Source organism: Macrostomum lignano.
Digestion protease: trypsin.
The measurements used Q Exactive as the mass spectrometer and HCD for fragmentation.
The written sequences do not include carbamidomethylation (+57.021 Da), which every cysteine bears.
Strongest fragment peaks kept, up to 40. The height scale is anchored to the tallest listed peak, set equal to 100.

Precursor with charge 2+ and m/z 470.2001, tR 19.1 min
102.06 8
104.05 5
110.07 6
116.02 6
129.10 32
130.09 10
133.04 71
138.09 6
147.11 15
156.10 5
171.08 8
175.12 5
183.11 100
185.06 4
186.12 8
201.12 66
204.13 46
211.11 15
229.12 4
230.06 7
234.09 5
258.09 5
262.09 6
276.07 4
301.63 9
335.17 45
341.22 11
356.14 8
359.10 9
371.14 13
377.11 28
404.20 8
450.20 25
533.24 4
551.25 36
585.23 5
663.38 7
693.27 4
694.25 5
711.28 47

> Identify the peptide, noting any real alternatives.
EVCTDMGK (confidence 99%)

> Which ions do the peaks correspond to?
a1 102.06
immonium M 104.05
y1-H2O 129.10
y1-NH3 130.09
immonium C(cam) 133.04
y1 147.11
y2-H2O 186.12
a2 201.12
y2 204.13
b2-H2O 211.11
b2 229.12
internal CT-CO 234.09
internal CT 262.09
y3 335.17
y6^2+ 356.14
internal CTD-H2O 359.10
b3-H2O 371.14
internal CTD 377.11
y4 450.20
y5-H2O 533.24
y5 551.25
y6-H2O 693.27
y6-NH3 694.25
y6 711.28

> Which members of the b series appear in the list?
b2.

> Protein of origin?
VWFA domain-containing protein (A0A1I8JFZ9), residues 732 to 739 (shared; other genes: 13).

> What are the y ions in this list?
y1, y2, y3, y4, y5 and y6.